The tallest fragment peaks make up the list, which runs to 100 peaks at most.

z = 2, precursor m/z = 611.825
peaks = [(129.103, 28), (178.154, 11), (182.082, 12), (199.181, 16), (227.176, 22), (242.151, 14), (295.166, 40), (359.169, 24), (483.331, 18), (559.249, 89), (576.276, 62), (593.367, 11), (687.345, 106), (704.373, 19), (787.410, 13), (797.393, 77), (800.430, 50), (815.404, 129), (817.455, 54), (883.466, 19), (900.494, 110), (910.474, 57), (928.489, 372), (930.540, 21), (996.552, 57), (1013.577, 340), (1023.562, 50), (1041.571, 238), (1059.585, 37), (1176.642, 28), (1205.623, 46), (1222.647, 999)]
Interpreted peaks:
1222.65: prec+
928.49: b(8)+
1013.58: a(9)+
1041.57: b(9)+
815.40: b(7)+
900.49: a(8)+
687.35: b(6)+
559.25: b(5)+
797.39: b(7)-H2O+
910.47: b(8)-H2O+
1023.56: b(9)-H2O+
295.17: y(2)+
359.17: b(3)+
483.33: int(KQLL)
787.41: a(7)+
182.08: y(1)+
Potential peptides:
1. RSDAEKQLLY (prob. 0.99)
PTMs: none; Calculated mass: 1221.6354 Da; Matched intensity: 84%; Cleavages seen: 6 of 9; From protein: Tyrosine-protein kinase FRK (FRK, P42685); Residues: 123-132; Neutral mass: 1221.635 Da; Residues the ladder does not order: R1-D3, A4-E5

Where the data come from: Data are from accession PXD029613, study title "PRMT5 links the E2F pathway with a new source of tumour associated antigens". This sample is of Homo sapiens origin. Undigested sample; no protease applied. Acquisition instrument: Orbitrap Fusion Lumos.